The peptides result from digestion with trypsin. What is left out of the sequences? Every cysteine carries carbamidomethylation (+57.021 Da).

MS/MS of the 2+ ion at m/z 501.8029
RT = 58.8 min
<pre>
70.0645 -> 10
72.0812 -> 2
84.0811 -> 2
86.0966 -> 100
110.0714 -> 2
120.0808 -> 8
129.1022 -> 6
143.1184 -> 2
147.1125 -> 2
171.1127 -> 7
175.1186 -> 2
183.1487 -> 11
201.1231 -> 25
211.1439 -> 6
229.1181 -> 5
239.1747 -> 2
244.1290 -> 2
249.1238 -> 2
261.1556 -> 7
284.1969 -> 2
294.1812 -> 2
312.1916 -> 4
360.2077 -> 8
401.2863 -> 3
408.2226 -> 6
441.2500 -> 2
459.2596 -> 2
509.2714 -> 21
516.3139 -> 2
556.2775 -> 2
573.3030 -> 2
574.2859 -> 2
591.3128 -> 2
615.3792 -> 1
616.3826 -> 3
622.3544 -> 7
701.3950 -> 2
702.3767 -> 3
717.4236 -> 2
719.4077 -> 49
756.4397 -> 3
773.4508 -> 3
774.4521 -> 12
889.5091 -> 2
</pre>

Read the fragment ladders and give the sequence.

The precursor has m/z 501.8029 and charge 2+, which gives a neutral mass of 1001.591 Da.

y ladder, read from the C-terminal end, beginning with water plus a proton (19.018):
y1 147.1125: +128.0947 = K
y2 261.1556: +114.0431 = N
y3 408.2226: +147.0670 = F
y4 509.2714: +101.0488 = T
y5 622.3544: +113.0830 = L/I
y6 719.4077: +97.0533 = P
y8 889.5091: +170.1014 = a gap, perhaps A + V, or G + L/I
Final y -> MH+: 113.09 = L/I

b series, N-terminal end first, starting from the mass of a proton (1.007):
b2 171.1127: +170.1054 = a gap, perhaps A + V, or G + L/I
b3 284.1969: +113.0842 = L/I

The complement of y 889.5091 lies 57.02 from b 171.1127: G

This spectrum was matched to LGIPITFNK, which has a computed mass of 1001.591 Da. The mass differences alone cannot distinguish L from I.

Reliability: firm
Peaks accounted for:
y1+: 147.1125
y2+: 261.1556
y3+: 408.2226
y4+: 509.2714
y5+: 622.3544
y6+: 719.4077
y6++: 360.2077
y8+: 889.5091
b2+: 171.1127
b3+: 284.1969
y1-H2O+: 129.1022
y2-NH3+: 244.1290
y6-H2O+: 701.3950
y6-NH3+: 702.3767
a2+: 143.1184
int IP-CO: 183.1487
int IP: 211.1439
int TF: 249.1238
int PIT-H2O: 294.1812
int PIT: 312.1916
int PITF: 459.2596
int PITFN: 573.3030
imm. P: 70.0645
imm. K-NH3: 84.0811
imm. L/I: 86.0966
imm. F: 120.0808